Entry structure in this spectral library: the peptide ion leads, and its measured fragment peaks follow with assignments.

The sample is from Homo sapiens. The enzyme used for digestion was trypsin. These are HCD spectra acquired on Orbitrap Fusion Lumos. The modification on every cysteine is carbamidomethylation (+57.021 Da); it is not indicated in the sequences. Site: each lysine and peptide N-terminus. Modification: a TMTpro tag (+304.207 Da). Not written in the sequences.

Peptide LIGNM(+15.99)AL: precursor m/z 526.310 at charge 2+
m_z:702.445 | RelativeIntensity:100 | annotation:b4 / m_z:418.298 | RelativeIntensity:36 | annotation:b1 / m_z:425.244 | RelativeIntensity:35 / m_z:531.382 | RelativeIntensity:33 | annotation:b2 / m_z:588.403 | RelativeIntensity:30 | annotation:b3 / m_z:393.245 | RelativeIntensity:22 / m_z:406.253 | RelativeIntensity:13 / m_z:605.429 | RelativeIntensity:12 /
m_z:370.734 | RelativeIntensity:12 / m_z:416.239 | RelativeIntensity:11 / m_z:674.450 | RelativeIntensity:8 | annotation:a4 / m_z:485.797 | RelativeIntensity:8 / m_z:172.071 | RelativeIntensity:8 | annotation:int GN / m_z:392.237 | RelativeIntensity:7 / m_z:203.139 | RelativeIntensity:7 | annotation:y2 / m_z:390.303 | RelativeIntensity:6 | annotation:a1 /
m_z:305.214 | RelativeIntensity:6 | annotation:tag ion / m_z:494.310 | RelativeIntensity:5 | annotation:prec-CH4SO²⁺ / m_z:849.479 | RelativeIntensity:5 | annotation:b5 / m_z:451.319 | RelativeIntensity:5 / m_z:772.450 | RelativeIntensity:5 / m_z:136.039 | RelativeIntensity:4 / m_z:404.282 | RelativeIntensity:4 / m_z:319.106 | RelativeIntensity:4 | annotation:int GNM(+15.99) /
m_z:785.481 | RelativeIntensity:3 | annotation:b5-CH4SO / m_z:285.155 | RelativeIntensity:3 | annotation:int IGN / m_z:323.224 | RelativeIntensity:3 / m_z:191.084 | RelativeIntensity:3 | annotation:int M(+15.99)A-CO / m_z:701.459 | RelativeIntensity:3 / m_z:120.081 | RelativeIntensity:3 / m_z:351.726 | RelativeIntensity:3 / m_z:384.240 | RelativeIntensity:3 /
m_z:262.085 | RelativeIntensity:3 | annotation:int NM(+15.99) / m_z:219.079 | RelativeIntensity:3 | annotation:int M(+15.99)A / m_z:329.216 | RelativeIntensity:2 / m_z:503.387 | RelativeIntensity:2 | annotation:a2 / m_z:420.250 | RelativeIntensity:2 / m_z:294.705 | RelativeIntensity:2 / m_z:703.431 | RelativeIntensity:2 / m_z:246.126 | RelativeIntensity:2
Reliability: secure, 98%